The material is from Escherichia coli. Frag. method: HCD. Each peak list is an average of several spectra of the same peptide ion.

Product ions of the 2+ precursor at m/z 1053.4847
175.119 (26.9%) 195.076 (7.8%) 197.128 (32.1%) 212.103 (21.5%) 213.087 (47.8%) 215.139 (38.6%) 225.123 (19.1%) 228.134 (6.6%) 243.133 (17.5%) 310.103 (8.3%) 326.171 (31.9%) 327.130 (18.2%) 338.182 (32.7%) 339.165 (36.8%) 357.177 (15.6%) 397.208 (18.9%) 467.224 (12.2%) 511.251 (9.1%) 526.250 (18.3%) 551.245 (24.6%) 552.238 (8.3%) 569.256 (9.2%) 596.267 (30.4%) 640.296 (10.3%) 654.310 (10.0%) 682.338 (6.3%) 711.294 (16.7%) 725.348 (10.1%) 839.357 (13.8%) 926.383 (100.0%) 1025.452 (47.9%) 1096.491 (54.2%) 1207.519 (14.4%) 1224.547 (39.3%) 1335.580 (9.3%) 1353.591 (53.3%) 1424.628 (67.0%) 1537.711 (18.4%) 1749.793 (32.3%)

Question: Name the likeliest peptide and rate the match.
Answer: {"EINPDLAEQAVSQDEEYR": 0.99}

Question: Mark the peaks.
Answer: {"175.119": "y1", "212.103": "int(NP)", "213.087": "int(PD)", "215.139": "a2", "225.123": "b2-H2O", "228.134": "int(IN)", "243.133": "b2", "326.171": "int(PDL)", "327.130": "int(NPD)", "338.182": "y2", "339.165": "b3-H2O", "357.177": "b3", "397.208": "int(PDLA)", "467.224": "y3", "526.250": "int(PDLAE)", "551.245": "b5-H2O", "569.256": "b5", "596.267": "y4", "654.310": "int(PDLAEQ)", "682.338": "b6", "711.294": "y5", "839.357": "y6", "926.383": "y7", "1025.452": "y8", "1096.491": "y9", "1207.519": "y10-NH3", "1224.547": "y10", "1335.580": "y11-H2O", "1353.591": "y11", "1424.628": "y12", "1537.711": "y13", "1749.793": "y15"}

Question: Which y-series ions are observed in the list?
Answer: y1, y2, y3, y4, y5, y6, y7, y8, y9, y10, y11, y12, y13 and y15.